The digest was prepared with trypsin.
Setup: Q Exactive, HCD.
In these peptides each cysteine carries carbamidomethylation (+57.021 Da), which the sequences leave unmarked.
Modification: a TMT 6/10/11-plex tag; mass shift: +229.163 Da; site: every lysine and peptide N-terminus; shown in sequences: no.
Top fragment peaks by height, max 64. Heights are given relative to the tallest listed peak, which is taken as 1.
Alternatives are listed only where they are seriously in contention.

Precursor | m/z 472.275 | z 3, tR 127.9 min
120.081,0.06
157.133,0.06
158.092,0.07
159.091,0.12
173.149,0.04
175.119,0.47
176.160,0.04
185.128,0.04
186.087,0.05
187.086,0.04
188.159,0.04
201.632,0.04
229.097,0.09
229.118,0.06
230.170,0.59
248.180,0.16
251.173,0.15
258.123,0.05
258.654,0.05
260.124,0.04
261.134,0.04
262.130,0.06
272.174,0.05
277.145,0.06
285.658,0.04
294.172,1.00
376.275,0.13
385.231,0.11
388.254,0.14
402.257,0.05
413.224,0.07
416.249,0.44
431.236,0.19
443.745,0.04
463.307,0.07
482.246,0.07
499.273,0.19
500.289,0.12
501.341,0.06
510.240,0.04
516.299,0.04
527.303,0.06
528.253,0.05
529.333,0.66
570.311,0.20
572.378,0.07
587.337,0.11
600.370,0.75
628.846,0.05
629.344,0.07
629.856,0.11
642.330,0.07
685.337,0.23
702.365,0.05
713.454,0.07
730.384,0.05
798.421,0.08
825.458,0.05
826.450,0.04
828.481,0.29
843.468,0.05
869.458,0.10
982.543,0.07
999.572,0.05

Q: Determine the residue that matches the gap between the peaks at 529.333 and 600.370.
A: Delta = 71.037; match: alanine (A) (residue mass 71.037).

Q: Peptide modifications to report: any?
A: No modifications to list.

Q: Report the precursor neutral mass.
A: From (m/z − 1.00728) × 3 we get 1413.803 Da.

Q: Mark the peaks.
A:
294.17 → y5^2
600.37 → b3
529.33 → b2
230.17 → cleaved tag
175.12 → y1
416.25 → b1
828.48 → b5
685.34 → y6-17
570.31 → y5-17
499.27 → y4-17
388.25 → a1
500.29 → y9^2
159.09 → immonium W
385.23 → y3-17
587.34 → y5
869.46 → y8-17
798.42 → y7-17
158.09 → y1-17
413.22 → int ANAR
982.54 → y9-17
713.45 → b4
572.38 → a3
157.13 → int LA-28
501.34 → a2
229.12 → int ID
186.09 → int AN
402.26 → y3
258.65 → y4^2
702.37 → y6
999.57 → y9
443.75 → y8^2
185.13 → int LA
201.63 → y3^2
516.30 → y4
285.66 → y5-17^2

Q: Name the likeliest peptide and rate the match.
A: WLAIDANARR [0.99]

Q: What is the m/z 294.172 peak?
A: m/z 294.172 is assigned as y5^2, that is, the last 5 residues (ANARR), charge 2+.